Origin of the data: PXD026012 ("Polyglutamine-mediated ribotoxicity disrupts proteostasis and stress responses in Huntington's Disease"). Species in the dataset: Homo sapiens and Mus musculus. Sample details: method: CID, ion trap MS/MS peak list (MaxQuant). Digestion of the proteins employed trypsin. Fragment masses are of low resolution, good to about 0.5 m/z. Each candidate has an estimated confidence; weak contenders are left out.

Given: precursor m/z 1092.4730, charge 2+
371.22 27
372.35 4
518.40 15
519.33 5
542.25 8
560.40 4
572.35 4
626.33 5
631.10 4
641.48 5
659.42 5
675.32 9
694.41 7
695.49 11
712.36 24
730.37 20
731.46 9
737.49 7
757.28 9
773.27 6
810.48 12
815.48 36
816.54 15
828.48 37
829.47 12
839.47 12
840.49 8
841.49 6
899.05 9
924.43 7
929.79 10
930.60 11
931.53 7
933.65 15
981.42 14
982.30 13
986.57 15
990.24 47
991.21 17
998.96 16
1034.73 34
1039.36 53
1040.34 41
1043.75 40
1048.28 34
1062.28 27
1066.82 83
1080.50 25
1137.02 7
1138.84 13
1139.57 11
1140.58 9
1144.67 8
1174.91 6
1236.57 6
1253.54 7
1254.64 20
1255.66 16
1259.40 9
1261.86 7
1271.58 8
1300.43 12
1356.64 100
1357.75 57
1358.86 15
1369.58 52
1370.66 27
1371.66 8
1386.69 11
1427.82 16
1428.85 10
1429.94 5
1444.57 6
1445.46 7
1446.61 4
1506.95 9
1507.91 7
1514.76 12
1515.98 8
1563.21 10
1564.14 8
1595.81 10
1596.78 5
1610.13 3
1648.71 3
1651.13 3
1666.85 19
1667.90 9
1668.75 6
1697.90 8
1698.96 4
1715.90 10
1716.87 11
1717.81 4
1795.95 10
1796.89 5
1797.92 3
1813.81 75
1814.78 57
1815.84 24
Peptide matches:
- TDKS[Phospho]SASAPDVDDPEAFPALA: uncertain
- TDKSS[Phospho]ASAPDVDDPEAFPALA: outside chance
- TDKSSAS[Phospho]APDVDDPEAFPALA: outside chance
Measured neutral mass: 2182.931 Da
Annotated peaks for the first candidate:
y4	371.22
y4 isotope	372.35
y5	518.40
y5 isotope	519.33
b6-H3PO4	572.35
b7-H3PO4	659.42
b8-H3PO4	730.37
b8-H3PO4 isotope	731.46
b7	757.28
b8-H2O	810.48
y8	815.48
y8 isotope	816.54
b8	828.48
b8 isotope	829.47
y9	930.60
y9 isotope	931.53
precursor-H3PO4++	1043.75
b20++	1048.28
b11	1139.57
b11 isotope	1140.58
y11	1144.67
b12-H2O	1236.57
b12	1254.64
b12 isotope	1255.66
y12	1259.40
b13-H3PO4	1271.58
y13	1356.64
y13 isotope	1357.75
b13	1369.58
b13 isotope	1370.66
y14	1427.82
y14 isotope	1428.85
y15	1514.76
b15	1595.81
b15 isotope	1596.78
b16-H2O	1648.71
b16	1666.85
b16 isotope	1667.90
b17-H3PO4	1715.90
b17-H3PO4 isotope	1716.87
b17	1813.81
b17 isotope	1814.78